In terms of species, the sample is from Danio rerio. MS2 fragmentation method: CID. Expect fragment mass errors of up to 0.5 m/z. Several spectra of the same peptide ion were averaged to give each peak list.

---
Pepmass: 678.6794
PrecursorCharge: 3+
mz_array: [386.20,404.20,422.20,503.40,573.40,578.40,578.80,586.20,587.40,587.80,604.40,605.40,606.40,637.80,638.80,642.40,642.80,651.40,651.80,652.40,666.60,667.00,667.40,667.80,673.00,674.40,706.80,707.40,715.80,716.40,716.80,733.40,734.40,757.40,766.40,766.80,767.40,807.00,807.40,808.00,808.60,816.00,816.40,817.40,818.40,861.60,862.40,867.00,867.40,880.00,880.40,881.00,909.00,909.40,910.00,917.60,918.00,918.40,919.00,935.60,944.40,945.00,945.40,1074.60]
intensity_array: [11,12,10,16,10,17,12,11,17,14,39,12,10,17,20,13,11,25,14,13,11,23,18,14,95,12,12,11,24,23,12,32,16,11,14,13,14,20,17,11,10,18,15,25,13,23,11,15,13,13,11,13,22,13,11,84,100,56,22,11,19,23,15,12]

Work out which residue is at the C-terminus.
Lysine (K).

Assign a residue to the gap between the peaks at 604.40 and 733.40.
The distance between the peaks is 129.00, which fits the residue mass of glutamate (E), 129.04.

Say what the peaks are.
404.20 (y3) | 503.40 (y4) | 587.40 (b11(2+) or y5-NH3) | 604.40 (y5) | 605.40 (y5 M+1) | 651.40 (b12(2+)) | 673.00 (p-H2O(3+)) | 715.80 (b13(2+)) | 733.40 (y6) | 734.40 (y6 M+1) | 766.40 (b14(2+)) | 816.00 (b15(2+)) | 817.40 (y14(2+)) | 861.60 (y7) | 862.40 (y7 M+1) | 867.00 (y15(2+)) | 880.00 (b16(2+)) | 917.60 (y16(2+)) | 1074.60 (b10)

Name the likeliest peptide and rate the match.
1. TVTVTEKGEEVQETVQEK, probability 99%

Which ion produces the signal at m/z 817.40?
Assignment for m/z 817.40: y14(2+), i.e. the last 14 residues (TEKGEEVQETVQEK), charge 2+.

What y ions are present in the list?
y3, y4, y5, y6, y7, y14, y15 and y16.

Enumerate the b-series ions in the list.
b10, b12, b13, b14, b15 and b16.